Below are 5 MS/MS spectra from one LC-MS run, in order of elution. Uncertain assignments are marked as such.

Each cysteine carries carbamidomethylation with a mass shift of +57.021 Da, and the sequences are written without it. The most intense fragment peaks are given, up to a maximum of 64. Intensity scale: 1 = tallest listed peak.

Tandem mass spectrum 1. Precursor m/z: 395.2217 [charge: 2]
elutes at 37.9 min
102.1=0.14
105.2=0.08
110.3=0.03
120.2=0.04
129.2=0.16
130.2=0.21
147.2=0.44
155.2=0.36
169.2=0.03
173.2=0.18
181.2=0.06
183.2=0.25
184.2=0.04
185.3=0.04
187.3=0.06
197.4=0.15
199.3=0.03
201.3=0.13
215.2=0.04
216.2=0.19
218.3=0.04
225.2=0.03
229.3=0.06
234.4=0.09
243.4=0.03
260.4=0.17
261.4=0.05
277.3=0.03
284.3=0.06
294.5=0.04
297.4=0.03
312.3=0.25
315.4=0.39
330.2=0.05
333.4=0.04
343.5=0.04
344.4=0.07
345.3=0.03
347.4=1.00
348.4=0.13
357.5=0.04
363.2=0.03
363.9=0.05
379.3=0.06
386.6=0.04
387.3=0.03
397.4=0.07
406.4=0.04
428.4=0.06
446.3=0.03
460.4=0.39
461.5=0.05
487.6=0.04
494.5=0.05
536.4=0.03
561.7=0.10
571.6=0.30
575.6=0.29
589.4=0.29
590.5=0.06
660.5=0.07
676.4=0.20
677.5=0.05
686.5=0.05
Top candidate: EAEISLK
Confidence: 0.90
Calculated mass: 788.4280 Da; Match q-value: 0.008
Matched peaks:
y1: 147.2
y2: 260.4
y3: 347.4
y4: 460.4
y5: 589.4
y6: 660.5
b2: 201.3
y1-18: 129.2
y1-17: 130.2
y2-17: 243.4
b2-18: 183.2
b3-18: 312.3
a1: 102.1
a2: 173.2
y4 13C: 461.5
y5 13C: 590.5

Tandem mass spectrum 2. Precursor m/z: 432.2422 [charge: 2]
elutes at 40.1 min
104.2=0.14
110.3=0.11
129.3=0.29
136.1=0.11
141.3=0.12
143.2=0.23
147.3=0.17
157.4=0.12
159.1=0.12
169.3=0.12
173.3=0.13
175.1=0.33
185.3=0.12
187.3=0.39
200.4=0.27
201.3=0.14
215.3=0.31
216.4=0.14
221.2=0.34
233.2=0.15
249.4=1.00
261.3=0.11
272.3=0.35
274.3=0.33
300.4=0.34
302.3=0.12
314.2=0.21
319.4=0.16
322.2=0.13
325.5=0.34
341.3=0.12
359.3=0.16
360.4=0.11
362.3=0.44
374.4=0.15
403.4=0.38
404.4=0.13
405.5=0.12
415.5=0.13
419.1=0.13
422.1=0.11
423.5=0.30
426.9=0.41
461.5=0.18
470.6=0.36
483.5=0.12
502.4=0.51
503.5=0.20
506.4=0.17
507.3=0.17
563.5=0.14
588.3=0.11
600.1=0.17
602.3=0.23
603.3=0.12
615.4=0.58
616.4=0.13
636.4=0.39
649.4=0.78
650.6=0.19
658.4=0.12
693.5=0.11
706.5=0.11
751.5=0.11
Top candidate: unassigned

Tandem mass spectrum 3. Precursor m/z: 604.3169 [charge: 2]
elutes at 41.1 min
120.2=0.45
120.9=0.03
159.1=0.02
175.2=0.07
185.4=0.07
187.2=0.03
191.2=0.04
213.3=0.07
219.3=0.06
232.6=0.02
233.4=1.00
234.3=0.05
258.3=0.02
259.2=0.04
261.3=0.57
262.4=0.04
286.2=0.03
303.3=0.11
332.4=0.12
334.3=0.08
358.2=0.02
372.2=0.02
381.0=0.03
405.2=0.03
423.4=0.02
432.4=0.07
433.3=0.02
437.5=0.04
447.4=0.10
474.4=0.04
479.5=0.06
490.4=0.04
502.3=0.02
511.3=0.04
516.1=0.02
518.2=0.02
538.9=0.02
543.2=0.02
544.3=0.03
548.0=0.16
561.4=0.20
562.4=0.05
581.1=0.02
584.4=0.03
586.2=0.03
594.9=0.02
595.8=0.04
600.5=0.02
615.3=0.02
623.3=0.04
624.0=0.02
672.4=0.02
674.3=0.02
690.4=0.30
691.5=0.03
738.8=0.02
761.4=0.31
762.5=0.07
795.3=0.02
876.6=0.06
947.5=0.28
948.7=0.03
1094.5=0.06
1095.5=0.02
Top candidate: no reliable match

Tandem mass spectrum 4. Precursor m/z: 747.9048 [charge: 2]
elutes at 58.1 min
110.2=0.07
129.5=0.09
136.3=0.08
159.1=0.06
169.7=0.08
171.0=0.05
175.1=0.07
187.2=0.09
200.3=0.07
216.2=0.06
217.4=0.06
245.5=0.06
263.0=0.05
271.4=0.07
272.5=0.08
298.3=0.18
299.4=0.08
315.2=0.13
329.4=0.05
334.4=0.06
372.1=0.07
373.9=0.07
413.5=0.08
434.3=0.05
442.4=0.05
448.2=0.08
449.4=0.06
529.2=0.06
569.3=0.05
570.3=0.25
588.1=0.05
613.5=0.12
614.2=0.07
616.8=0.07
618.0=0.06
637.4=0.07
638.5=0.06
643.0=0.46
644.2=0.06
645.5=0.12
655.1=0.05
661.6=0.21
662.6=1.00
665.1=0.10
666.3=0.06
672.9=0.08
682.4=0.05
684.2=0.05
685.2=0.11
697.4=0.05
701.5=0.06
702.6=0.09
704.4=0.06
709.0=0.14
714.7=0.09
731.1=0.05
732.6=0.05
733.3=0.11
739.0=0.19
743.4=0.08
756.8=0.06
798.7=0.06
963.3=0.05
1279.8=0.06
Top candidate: NGVNALQLDPALNR
Confidence: 0.40
Matched peaks:
y1: 175.1
y5: 570.3
y6: 685.2
y12^2+: 662.6
b6: 569.3
b7: 697.4
precursor-18^2+: 739.0

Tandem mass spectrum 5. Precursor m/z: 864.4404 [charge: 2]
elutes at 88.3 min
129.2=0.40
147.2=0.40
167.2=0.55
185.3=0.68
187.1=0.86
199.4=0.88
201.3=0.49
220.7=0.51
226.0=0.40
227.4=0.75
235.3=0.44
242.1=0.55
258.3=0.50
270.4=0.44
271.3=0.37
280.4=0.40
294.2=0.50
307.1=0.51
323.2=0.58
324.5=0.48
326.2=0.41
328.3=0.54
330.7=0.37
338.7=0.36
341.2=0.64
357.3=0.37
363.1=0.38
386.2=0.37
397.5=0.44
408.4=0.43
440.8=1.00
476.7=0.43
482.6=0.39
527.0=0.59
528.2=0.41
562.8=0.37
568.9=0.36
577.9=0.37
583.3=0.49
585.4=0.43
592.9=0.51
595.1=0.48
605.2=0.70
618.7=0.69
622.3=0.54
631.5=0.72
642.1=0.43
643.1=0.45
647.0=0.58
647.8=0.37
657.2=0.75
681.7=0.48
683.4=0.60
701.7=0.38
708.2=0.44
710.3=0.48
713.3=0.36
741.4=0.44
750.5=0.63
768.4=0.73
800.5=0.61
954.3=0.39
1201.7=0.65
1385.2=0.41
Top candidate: no peptide assigned

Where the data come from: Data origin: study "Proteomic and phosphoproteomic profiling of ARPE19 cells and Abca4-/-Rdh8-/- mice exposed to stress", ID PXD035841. Species listed for the study: Homo sapiens and Mus musculus. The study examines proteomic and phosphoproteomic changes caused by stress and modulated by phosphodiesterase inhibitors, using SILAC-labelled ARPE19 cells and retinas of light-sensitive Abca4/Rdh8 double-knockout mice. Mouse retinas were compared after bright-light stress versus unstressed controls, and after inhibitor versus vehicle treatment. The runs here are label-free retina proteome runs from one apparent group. Sample details: genotype: Abca4-/-Rdh8-/- double knockout; material: retina. Peptides were produced with trypsin as the protease. Peptides were fragmented with HCD and the spectra were recorded on Orbitrap Fusion Lumos. Expect fragment mass errors of up to 0.5 m/z.